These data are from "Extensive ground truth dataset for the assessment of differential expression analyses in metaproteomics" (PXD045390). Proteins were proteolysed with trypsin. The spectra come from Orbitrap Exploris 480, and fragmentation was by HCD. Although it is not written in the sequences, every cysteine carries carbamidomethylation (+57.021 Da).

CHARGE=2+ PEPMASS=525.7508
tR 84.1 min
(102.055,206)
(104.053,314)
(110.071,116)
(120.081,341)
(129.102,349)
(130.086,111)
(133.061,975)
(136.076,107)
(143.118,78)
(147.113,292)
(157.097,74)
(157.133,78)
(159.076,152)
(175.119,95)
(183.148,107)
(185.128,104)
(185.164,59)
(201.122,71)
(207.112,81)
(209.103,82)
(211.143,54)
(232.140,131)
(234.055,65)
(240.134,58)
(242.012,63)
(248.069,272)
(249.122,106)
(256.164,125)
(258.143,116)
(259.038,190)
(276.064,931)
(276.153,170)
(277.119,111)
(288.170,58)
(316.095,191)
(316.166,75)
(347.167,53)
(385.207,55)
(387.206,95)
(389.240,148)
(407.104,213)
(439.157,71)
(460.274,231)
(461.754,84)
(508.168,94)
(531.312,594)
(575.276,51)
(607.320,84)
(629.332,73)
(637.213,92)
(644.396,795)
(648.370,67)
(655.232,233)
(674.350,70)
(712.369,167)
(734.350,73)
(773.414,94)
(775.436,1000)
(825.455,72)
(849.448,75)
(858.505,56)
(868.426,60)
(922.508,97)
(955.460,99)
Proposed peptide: DCMLAALEK
Confidence: firm
Next best: none in contention
Modifications: only the fixed ones
Elemental formula: C43H75N11O15S2
Calculated mass: 1049.4886 Da
Share of listed intensity explained: 55%
Bonds covered: 7 of 8
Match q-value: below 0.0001
Precursor neutral mass: 1049.487 Da
Matched peaks:
(102.055,206) E immonium
(104.053,314) M immonium
(110.071,116) none
(120.081,341) none
(129.102,349) y1-H2O
(130.086,111) y1-NH3
(133.061,975) none
(136.076,107) none
(143.118,78) none
(147.113,292) y1
(157.097,74) none
(157.133,78) int. LA-CO
(159.076,152) none
(175.119,95) none
(183.148,107) none
(185.128,104) int. LA
(185.164,59) none
(201.122,71) none
(207.112,81) none
(209.103,82) none
(211.143,54) none
(232.140,131) none
(234.055,65) none
(240.134,58) none
(242.012,63) none
(248.069,272) a2
(249.122,106) none
(256.164,125) int. LAA
(258.143,116) y2-H2O
(259.038,190) none
(276.064,931) b2
(276.153,170) y2
(277.119,111) none
(288.170,58) none
(316.095,191) none
(316.166,75) int. MLA
(347.167,53) none
(385.207,55) int. AALE
(387.206,95) int. MLAA
(389.240,148) y3
(407.104,213) b3
(439.157,71) none
(460.274,231) y4
(461.754,84) none
(508.168,94) none
(531.312,594) y5
(575.276,51) none
(607.320,84) none
(629.332,73) none
(637.213,92) none
(644.396,795) y6
(648.370,67) none
(655.232,233) none
(674.350,70) none
(712.369,167) none
(734.350,73) none
(773.414,94) none
(775.436,1000) y7
(825.455,72) none
(849.448,75) none
(858.505,56) none
(868.426,60) none
(922.508,97) none
(955.460,99) none
Likely also present: HADDSEPLSM[+15.9949]LAFK (3+, m/z 526.24): b2 = 209.103 | b4 = 439.157 | b6 = 655.232 | y6 = 712.369 | y7 = 825.455 | y8 = 922.508